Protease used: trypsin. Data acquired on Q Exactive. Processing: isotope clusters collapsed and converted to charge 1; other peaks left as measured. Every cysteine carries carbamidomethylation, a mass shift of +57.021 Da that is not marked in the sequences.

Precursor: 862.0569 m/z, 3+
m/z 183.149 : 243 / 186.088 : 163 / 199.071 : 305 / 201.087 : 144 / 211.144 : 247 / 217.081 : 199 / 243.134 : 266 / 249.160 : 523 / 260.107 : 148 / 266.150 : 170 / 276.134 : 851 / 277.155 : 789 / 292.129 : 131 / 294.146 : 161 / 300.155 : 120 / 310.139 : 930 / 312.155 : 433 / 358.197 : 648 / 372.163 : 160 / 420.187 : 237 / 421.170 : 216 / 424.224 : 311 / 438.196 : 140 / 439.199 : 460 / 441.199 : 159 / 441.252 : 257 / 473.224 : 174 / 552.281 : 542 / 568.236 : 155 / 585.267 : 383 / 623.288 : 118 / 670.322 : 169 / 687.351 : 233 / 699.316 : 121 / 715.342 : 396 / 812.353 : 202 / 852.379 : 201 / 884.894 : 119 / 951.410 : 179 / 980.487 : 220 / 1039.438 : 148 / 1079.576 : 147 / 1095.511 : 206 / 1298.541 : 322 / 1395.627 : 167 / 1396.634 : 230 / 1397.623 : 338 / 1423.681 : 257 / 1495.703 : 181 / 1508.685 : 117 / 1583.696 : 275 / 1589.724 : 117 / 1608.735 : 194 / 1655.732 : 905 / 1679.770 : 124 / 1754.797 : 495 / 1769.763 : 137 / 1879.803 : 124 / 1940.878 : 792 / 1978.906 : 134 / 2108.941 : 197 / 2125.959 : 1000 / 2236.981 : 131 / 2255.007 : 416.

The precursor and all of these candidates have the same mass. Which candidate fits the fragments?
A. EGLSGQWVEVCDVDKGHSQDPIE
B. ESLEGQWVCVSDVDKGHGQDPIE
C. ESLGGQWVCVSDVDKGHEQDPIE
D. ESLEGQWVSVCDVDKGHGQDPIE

B
b and y ions with a match: 4 for A, 13 for B, 4 for C and 11 for D.

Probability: 99%
Marked peaks:
mz,ion
199.07,b2-H2O
217.08,b2
243.13,y2-H2O
300.16,int LEG
312.16,b3-H2O
358.20,y3
441.20,b4-H2O
473.22,y4
812.35,b7-H2O
852.38,y8
980.49,y9
1095.51,y10
1396.63,y13
1495.70,y14
1655.73,y15
1754.80,y16
1940.88,y17
2108.94,y19-NH3
2125.96,y19
2236.98,y20-H2O
2255.01,y20